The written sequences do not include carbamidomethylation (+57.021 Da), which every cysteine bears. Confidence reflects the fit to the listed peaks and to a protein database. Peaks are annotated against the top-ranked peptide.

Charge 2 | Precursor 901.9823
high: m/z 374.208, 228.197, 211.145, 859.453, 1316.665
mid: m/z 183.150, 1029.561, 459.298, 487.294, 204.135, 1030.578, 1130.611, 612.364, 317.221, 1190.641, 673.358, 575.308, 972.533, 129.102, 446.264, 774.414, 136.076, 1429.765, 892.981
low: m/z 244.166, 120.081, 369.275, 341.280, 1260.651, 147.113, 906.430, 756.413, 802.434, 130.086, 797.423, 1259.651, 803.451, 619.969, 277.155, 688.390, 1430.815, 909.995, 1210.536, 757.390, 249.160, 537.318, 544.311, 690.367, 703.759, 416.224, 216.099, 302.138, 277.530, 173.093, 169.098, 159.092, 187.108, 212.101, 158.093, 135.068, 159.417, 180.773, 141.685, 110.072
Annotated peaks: y1 +K 147.113, y2 +G 204.135, y3 +L 317.221, y4 +E 446.264, y5 +E 575.308, y6 +I 688.390, y7 +N 802.434, y8 +G 859.453, y9 +L 972.533, y10 +G 1029.561, y11 +T 1130.611, y12 +Q[Deamidated] 1259.651, y13 +G 1316.665, y14 +L 1429.765, b2 +PL 211.145, b3 +Y 374.208, b4 +L 487.294, b5 +G 544.311, b6 +Q[Deamidated] 673.358, b7 +T 774.414, y1-18 129.102, y1-17 130.086, y2-17 187.108, a2 183.150, a4 459.298, parent-18^2 892.981, internal LY-28 249.160, internal LY 277.155, immonium Y 136.076, y12 isotope 1260.651
Peptide: PLYLGQ[Deamidated]TGLGNIEELGK - 99%
PTMs: deamidation on Q6; Calculated mass: 1801.9462 Da; Precursor error: +2.1 ppm; Species: Homo sapiens; Measured neutral mass: 1801.950 Da; Stretches of unproven order: P1-L2

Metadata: Taxonomy: Homo sapiens. Protein cleavage by trypsin. Fragmentation by HCD.